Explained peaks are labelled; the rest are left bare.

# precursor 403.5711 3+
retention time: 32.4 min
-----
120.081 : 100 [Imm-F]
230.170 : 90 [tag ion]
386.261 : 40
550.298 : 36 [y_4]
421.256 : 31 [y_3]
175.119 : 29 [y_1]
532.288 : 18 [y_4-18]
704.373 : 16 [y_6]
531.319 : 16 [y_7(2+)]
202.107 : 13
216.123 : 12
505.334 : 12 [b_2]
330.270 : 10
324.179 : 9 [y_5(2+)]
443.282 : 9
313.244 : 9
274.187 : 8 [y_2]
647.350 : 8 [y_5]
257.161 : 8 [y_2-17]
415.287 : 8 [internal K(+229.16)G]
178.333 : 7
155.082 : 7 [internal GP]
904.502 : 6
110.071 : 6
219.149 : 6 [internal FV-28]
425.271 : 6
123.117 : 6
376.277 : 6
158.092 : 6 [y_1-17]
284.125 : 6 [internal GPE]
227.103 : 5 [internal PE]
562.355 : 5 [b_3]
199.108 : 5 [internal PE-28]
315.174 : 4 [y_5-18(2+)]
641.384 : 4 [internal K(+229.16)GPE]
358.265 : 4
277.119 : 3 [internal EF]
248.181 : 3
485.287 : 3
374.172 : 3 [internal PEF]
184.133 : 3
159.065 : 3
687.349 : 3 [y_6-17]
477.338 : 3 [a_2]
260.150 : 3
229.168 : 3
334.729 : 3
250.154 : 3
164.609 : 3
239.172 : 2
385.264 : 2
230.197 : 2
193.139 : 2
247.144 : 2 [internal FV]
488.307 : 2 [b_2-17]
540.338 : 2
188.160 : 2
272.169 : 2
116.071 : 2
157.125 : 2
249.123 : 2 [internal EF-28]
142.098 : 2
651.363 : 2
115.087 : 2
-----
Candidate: FK(+229.16)GPEFVR
P(correct): 99%
Mods: a TMT 6/10/11-plex tag on K2
Molecular formula: C55[13C]4H90N13[15N]O13
Calculated mass: 1207.6916 Da
Share of listed intensity explained: 71%
Backbone bonds with an ion: 7 of 7
Protein match: Serrate RNA effector molecule homolog (SRRT, Q9BXP5)

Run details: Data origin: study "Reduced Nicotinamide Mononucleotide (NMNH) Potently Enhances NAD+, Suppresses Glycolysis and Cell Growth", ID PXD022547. This sample is of Homo sapiens origin. Sample conditions: material: cultured cells. Peptides were produced with trypsin as the protease. Fragmentation: HCD; instrument: Orbitrap Fusion Lumos.